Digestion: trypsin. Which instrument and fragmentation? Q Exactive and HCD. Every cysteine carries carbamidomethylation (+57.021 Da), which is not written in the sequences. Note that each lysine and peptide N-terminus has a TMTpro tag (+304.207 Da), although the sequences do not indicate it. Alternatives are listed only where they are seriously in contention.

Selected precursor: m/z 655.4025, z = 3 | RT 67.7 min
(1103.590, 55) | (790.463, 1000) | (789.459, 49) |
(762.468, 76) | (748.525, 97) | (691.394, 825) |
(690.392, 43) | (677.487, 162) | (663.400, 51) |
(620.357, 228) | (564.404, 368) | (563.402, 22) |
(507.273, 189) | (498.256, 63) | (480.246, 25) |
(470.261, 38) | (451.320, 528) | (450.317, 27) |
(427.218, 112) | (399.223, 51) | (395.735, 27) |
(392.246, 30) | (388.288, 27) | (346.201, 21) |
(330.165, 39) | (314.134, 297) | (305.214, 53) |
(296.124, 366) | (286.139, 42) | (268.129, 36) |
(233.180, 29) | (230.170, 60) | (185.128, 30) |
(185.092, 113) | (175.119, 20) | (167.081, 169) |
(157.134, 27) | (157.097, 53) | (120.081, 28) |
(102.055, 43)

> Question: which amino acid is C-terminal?
K (lysine).

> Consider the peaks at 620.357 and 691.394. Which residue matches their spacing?
The two peaks differ by 71.037; this matches alanine (A), residue mass 71.037.

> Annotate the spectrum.
m/z 451.320: y_1 +K
m/z 564.404: y_2 +L
m/z 677.487: y_3 +L
m/z 748.525: y_4 +A
m/z 392.246: b_1 +S
m/z 507.273: b_2 +D
m/z 620.357: b_3 +L
m/z 691.394: b_4 +A
m/z 790.463: b_5 +V
m/z 1103.590: b_8 +PSE
m/z 663.400: a_4
m/z 762.468: a_5
m/z 157.097: PS-CO internal
m/z 157.134: LA-CO internal
m/z 167.081: PS-H2O internal
m/z 185.092: PS internal
m/z 185.128: LA internal
m/z 296.124: PSE-H2O internal
m/z 314.134: PSE internal
m/z 330.165: SEL internal
m/z 399.223: DLAV internal
m/z 427.218: PSEL internal
m/z 498.256: PSELA internal
m/z 102.055: imm(E)
m/z 305.214: tag ion

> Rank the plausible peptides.
SDLAVPSELALLK
Reliability: near certain, 99%
Other possibilities: none in contention

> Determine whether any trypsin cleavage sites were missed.
Missed sites: 0.